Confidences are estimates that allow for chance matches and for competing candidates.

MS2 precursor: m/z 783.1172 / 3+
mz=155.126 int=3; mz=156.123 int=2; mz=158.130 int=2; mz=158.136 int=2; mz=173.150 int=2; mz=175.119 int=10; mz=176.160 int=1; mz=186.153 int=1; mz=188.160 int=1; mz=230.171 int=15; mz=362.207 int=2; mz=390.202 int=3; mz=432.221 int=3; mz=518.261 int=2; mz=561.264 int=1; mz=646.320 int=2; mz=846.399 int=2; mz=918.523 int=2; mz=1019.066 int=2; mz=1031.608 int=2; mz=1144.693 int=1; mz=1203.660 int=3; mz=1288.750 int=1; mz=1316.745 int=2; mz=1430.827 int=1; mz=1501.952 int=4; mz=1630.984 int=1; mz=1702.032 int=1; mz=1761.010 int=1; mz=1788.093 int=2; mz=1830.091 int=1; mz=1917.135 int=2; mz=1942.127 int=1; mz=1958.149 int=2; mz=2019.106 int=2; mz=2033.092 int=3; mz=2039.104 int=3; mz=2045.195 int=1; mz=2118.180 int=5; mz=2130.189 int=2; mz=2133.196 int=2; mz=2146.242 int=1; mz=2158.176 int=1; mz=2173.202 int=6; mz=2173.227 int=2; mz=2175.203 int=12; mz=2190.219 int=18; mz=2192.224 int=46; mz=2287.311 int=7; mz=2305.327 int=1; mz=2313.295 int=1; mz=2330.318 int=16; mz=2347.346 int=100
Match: [TMT6plex]-C[Carbamidomethyl]QQAEK[TMT6plex]ILK[TMT6plex]EQER, near certain
Mods: a TMT 6/10/11-plex tag on the N-terminus, carbamidomethylation on C1, a TMT 6/10/11-plex tag on K6 and a TMT 6/10/11-plex tag on K9
Chemical formula: C92[13C]12H178N25[15N]3O30S
Precursor error: -0.0 ppm
Bond coverage: 11 of 12
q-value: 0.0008
Protein: Stress-induced-phosphoprotein 1 (STIP1, P31948)
Protein positions: 339-351
Measured neutral mass: 2346.330 Da
Interpreted peaks:
mz,ion
2347.346,prec+
230.171,cleaved tag
175.119,y1+
1501.952,y8+
390.202,b1+
1203.660,b6+
432.221,y3+
1316.745,b7+
1031.608,y6+
362.207,a1+
846.399,b5+
2173.227,b12+
1958.149,y12+
646.320,b3+
518.261,b2+
918.523,y5+
1702.032,y10+
1630.984,y9+
1144.693,y7+
1830.091,y11+
561.264,y4+
1288.750,a7+

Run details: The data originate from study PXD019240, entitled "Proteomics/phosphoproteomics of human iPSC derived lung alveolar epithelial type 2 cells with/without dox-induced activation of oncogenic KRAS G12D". Species of origin: Homo sapiens. For digestion, trypsin was used. Note that the instrument was Q Exactive HF-X. Charge deconvolution was applied to those fragments whose charge was readable.